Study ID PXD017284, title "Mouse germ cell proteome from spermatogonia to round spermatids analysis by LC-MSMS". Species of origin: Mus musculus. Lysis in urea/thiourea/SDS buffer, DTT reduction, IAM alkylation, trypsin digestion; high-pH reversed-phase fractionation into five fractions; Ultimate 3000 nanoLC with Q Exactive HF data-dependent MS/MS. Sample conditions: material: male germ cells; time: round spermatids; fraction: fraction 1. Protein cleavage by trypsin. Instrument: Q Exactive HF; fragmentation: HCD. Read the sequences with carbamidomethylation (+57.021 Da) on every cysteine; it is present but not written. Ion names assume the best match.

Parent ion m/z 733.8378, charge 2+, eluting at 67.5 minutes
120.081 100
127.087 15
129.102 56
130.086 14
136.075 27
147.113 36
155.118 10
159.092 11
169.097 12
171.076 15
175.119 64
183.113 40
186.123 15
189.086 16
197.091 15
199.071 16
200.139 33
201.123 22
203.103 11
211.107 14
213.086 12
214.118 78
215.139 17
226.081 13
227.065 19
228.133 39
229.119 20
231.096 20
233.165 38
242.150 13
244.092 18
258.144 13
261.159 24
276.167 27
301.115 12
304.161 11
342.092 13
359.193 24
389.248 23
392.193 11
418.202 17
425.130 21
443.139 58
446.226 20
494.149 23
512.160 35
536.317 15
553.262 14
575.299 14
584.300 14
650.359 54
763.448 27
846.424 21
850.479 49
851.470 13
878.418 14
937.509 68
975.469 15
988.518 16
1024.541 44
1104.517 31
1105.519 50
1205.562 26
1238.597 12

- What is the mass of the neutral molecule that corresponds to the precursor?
  1465.661 Da, the result of (m/z minus 1.00728) times 2.

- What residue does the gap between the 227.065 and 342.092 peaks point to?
  The gap equals 115.027 and corresponds to aspartate (D), which has a residue mass of 115.027.

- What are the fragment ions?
  y1 +R	175.12
y2 +T	276.17
y3 +L	389.25
y4 +F	536.32
y5 +N	650.36
y6 +I	763.45
y7 +S	850.48
y8 +S	937.51
y9 +S	1024.54
b2 +(pyro)-QD	227.07
b3 +D	342.09
b4 +T	443.14
b4-H2O	425.13
b5-H2O	512.16
a2	199.07
imm F	120.08

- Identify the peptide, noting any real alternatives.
  #1 (pyro)-QDDTSSSINFLTR, secure

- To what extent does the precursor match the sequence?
  Calc. m/z 733.8415, error -5.1 ppm.

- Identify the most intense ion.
  m/z 120.081 corresponds to imm F, i.e. the immonium ion of phenylalanine.

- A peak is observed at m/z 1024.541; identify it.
  m/z 1024.541 is identified as y9, representing the last 9 residues (SSSINFLTR), charge 1+.